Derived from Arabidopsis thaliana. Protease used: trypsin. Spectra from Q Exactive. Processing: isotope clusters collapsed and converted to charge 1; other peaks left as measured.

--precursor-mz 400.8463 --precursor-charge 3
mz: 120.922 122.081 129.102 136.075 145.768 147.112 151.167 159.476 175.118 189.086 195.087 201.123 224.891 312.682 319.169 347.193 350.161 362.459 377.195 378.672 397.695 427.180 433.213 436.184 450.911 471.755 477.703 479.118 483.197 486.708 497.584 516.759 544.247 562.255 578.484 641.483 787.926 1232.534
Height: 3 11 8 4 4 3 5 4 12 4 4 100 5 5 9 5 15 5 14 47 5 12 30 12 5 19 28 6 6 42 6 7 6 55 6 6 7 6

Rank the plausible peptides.
DLTDGHENGSR, 99%

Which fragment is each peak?
175.118: y1, 195.087: int(GH), 201.123: a2, 319.169: y3, 350.161: y6^2, 378.672: y7^2, 427.180: b4-H2O, 433.213: y4, 436.184: y8^2, 477.703: y9-H2O^2, 486.708: y9^2, 544.247: y5-H2O, 562.255: y5